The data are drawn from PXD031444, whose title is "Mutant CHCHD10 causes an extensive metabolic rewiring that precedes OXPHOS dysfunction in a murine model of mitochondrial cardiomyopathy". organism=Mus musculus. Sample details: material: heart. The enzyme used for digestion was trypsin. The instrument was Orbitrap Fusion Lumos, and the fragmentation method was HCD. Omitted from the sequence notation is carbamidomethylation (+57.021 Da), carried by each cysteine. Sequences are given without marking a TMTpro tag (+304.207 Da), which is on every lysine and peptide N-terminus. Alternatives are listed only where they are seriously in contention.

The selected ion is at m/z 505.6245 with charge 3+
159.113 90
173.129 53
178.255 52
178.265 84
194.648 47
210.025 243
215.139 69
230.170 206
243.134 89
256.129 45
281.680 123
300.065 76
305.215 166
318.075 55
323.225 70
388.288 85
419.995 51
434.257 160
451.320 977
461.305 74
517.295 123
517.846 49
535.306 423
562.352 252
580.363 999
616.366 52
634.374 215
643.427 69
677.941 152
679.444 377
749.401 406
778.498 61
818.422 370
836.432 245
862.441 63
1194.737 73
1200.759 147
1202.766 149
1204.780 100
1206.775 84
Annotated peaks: 281.680 y2-18(2+) | 305.215 cleaved tag | 434.257 b1 | 451.320 y1 | 517.295 b2-18 | 535.306 b2 | 562.352 y2-18 | 580.363 y2 | 616.366 b3-18 | 634.374 b3 | 749.401 b4 | 818.422 b5-18 | 836.432 b5
Peptide: ETVDSVEK - firm
Molecular formula: C53[13C]14H113N11[15N]4O23; Monoisotopic mass: 1513.8485 Da; Mass error: +2.1 ppm; Share of listed intensity explained: 62%; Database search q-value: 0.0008; Protein match: Laminin subunit beta-1 (Lamb1, P02469); Protein positions: 1218-1225; Taxon: Mus musculus